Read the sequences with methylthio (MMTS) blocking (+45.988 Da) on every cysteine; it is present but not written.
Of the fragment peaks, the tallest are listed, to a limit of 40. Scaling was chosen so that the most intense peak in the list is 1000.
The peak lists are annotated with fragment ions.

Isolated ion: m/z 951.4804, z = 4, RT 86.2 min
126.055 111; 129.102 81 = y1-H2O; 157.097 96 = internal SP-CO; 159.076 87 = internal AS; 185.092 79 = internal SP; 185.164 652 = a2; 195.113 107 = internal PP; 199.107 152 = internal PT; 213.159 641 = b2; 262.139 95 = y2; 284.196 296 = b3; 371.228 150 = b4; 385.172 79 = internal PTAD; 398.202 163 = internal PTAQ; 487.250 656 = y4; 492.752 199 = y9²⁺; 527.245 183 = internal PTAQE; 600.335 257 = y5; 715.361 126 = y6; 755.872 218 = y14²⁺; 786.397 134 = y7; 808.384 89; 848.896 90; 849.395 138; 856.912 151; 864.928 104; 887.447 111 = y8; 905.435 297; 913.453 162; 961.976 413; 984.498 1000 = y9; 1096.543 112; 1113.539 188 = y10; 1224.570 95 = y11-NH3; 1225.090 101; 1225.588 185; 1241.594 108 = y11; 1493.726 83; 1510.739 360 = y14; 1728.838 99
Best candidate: VIASPPPPPEQHDEKETVDILPTAQEPTADLPQDK
Match confidence: strong, 90%
Modifications: none | Chemical formula: C167H264N42O59 | Mass error: -0.6 ppm | Share of listed intensity explained: 75% | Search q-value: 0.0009 | Protein match: Uncharacterized protein (AXG93_2381s1380, A0A176VQ56) | Protein's organism: Marchantia polymorpha | Measured neutral mass: 3801.892 Da

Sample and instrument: Taxon: Marchantia polymorpha. The protease used was trypsin. Instrument = Orbitrap Exploris 480; fragmentation = HCD.